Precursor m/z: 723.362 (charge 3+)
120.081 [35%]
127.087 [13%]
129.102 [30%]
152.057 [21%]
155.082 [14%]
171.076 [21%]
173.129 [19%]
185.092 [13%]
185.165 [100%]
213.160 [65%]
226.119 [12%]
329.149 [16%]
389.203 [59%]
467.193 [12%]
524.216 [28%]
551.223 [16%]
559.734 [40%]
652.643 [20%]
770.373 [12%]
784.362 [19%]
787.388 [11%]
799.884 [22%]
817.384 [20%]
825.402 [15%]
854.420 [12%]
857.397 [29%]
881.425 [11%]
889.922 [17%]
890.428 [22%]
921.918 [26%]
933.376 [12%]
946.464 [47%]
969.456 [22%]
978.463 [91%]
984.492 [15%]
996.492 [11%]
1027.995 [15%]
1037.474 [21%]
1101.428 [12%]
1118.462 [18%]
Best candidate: IVLEDGTKM[Oxidation]KGYSFGHPSSV - 90%
Mods: oxidation on M9
Monoisotopic mass: 2167.0620 Da
Bonds covered: 8 of 19
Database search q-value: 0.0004
Species: Homo sapiens
Residues the ladder does not order: G6-K10, G11-Y12, S13-H16, P17-V20
Fragment annotation:
120.081 [35%] immonium F
127.087 [13%] ?
129.102 [30%] ?
152.057 [21%] ?
155.082 [14%] ?
171.076 [21%] ?
173.129 [19%] ?
185.092 [13%] PS internal
185.165 [100%] a2
213.160 [65%] b2
226.119 [12%] ?
329.149 [16%] ?
389.203 [59%] y4
467.193 [12%] ?
524.216 [28%] ?
551.223 [16%] ?
559.734 [40%] ?
652.643 [20%] y18(3+)
770.373 [12%] ?
784.362 [19%] ?
787.388 [11%] ?
799.884 [22%] y15(2+)
817.384 [20%] y8
825.402 [15%] y16-64(2+)
854.420 [12%] ?
857.397 [29%] y16(2+)
881.425 [11%] ?
889.922 [17%] y17-64(2+)
890.428 [22%] y17-64(2+) iso1
921.918 [26%] y17(2+)
933.376 [12%] ?
946.464 [47%] y18-64(2+)
969.456 [22%] y18-18(2+)
978.463 [91%] y18(2+)
984.492 [15%] ?
996.492 [11%] ?
1027.995 [15%] y19(2+)
1037.474 [21%] y10
1101.428 [12%] ?
1118.462 [18%] ?

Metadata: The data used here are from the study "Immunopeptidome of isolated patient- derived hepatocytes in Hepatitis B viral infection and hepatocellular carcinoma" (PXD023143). Taxon: Homo sapiens. The sample: extract: HLA-I bound peptides (immunoprecipitation). Was there a digestion step? No, the peptides were measured without protease treatment. Instrument and fragmentation method: Orbitrap Fusion Lumos, HCD.